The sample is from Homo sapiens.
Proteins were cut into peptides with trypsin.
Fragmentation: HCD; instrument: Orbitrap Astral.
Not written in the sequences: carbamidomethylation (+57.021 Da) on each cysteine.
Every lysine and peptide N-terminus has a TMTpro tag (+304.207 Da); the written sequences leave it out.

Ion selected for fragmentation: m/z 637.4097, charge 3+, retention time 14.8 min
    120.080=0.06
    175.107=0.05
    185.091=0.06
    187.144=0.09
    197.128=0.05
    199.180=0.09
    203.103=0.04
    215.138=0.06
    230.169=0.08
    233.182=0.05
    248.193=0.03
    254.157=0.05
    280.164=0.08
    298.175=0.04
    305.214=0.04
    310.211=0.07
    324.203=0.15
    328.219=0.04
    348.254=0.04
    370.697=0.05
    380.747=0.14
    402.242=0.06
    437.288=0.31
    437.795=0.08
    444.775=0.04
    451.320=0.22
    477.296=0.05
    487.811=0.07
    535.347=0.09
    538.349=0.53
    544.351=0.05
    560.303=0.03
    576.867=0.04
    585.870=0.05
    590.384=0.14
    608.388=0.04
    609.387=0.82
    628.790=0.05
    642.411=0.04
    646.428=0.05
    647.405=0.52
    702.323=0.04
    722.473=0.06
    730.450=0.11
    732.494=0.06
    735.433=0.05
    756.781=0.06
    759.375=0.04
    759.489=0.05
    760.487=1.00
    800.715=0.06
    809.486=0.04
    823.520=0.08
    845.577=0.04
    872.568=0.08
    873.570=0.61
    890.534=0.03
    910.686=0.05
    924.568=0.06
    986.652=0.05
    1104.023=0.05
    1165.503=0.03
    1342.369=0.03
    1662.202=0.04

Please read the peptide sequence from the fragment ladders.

Precursor (3+) at m/z 637.4097: neutral mass 1909.207 Da.

y-ion ladder, read starting at the C-terminus, from H2O plus a proton (19.018):
y1 451.320: +432.302 = K(+304.21)
y2 538.349: +87.029 = S
y3 609.387: +71.038 = A
y4 722.473: +113.086 = L/I
y5 823.520: +101.047 = T
y6 924.568: +101.048 = T
MH+ - last y ion: 985.65 = unidentified residues

b ladder as read from the N-terminus, with a proton (1.007) as the base:
b2 477.296: +476.289 = a mass that would fit A + T, after taking off the terminal +304.21
b3 590.384: +113.088 = L/I
b4 647.405: +57.021 = G
b5 760.487: +113.082 = L/I
b6 873.570: +113.083 = L/I
b7 986.652: +113.082 = L/I

Partial sequence: [gap 476.289]LGLLLTTLASK. Mass does not tell L from I, so L stands for either.

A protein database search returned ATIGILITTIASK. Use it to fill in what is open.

(tmtpro)-AT weighs 476.292, for the gap of 476.289.
Its calculated mass is 1909.211 Da, and the precursor gives 1909.207.

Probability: 99%
Labelled peaks:
| m/z | ion |
|---|---|
| 451.320 | y1 |
| 538.349 | y2 |
| 609.387 | y3 |
| 722.473 | y4 |
| 823.520 | y5 |
| 924.568 | y6 |
| 477.296 | b2 |
| 590.384 | b3 |
| 647.405 | b4 |
| 760.487 | b5 |
| 873.570 | b6 |
| 986.652 | b7 |
| 348.254 | a1 |
| 732.494 | a5 |
| 845.577 | a6 |
| 175.107 | internal TT-CO |
| 185.091 | internal TT-H2O |
| 187.144 | internal TI-CO |
| 197.128 | internal TI-H2O |
| 203.103 | internal TT |
| 215.138 | internal TI |
| 305.214 | intact tag |